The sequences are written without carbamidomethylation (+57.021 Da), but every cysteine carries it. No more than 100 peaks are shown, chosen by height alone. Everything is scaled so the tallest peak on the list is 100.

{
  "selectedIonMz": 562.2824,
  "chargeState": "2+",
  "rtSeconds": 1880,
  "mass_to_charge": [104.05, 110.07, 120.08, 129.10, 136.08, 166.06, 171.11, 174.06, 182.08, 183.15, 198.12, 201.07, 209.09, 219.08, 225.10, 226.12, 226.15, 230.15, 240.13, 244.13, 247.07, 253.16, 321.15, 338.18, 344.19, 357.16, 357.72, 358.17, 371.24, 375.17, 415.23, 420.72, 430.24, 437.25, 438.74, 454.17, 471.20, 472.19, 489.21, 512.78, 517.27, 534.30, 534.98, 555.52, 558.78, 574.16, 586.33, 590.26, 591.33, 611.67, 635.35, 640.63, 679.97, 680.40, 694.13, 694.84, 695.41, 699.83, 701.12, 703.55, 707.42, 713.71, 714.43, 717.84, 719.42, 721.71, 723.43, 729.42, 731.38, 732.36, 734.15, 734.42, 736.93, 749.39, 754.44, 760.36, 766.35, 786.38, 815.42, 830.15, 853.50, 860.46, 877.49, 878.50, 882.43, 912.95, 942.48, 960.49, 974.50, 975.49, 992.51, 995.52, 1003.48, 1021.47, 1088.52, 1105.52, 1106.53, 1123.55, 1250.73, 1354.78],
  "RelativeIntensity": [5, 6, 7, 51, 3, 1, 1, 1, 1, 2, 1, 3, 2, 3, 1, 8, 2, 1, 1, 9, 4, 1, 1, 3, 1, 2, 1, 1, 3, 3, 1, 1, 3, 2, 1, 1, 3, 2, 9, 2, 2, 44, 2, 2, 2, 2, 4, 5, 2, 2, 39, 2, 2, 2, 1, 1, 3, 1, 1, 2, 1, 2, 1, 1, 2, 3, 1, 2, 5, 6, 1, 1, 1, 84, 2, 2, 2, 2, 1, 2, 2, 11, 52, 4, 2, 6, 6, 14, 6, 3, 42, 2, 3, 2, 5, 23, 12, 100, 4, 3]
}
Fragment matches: y1 +Y at 182.08, y2 +R at 338.18, y3 +V at 437.25, y4 +P at 534.30, y5 +T at 635.35, y6 +N at 749.39, y7 +K at 877.49, y8 +D at 992.51, b2 +MD at 247.07, b3 +K at 375.17, b4 +N at 489.21, b5 +T at 590.26, b7 +PV at 786.38, b8 +R at 942.48, y2-NH3 at 321.15, y4-NH3 at 517.27, y6-H2O at 731.38, y6-NH3 at 732.36, y7-NH3 at 860.46, y7-H2O^2 at 430.24, y8-H2O at 974.50, y8-NH3 at 975.49, b3-H2O at 357.16, b4-H2O at 471.20, b4-NH3 at 472.19, a2 at 219.08, prec at 1123.55, internal DK at 244.13, internal KNT at 344.19, internal DKN at 358.17, imm(M) at 104.05, imm(Y) at 136.08
What it could be:
* MDKNTPVRY, very high
Mods: none
Elemental formula: C48H78N14O15S
Intensity explained: 66%
Bond coverage: 8 of 8
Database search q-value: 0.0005
Source protein: Eukaryotic translation initiation factor 3 subunit M (EIF3M, Q7L2H7)
Position in protein: 113-121
Measured neutral mass: 1122.550 Da
Stretches of unproven order: none

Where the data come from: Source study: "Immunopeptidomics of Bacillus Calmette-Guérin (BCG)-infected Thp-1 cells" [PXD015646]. Conditions of this sample: organism: Homo sapiens infected with Mycobacterium bovis BCG; strain: THP-1; material: macrophage-like cells (PMA-differentiated); treatment: infection with BCG-GFP; extract: HLA class I-bound peptides (W6/32 immunoprecipitation); fraction: pooled even HPLC fractions. Measurement was carried out with no protease digestion. Mass spectrometer: Orbitrap Fusion Lumos.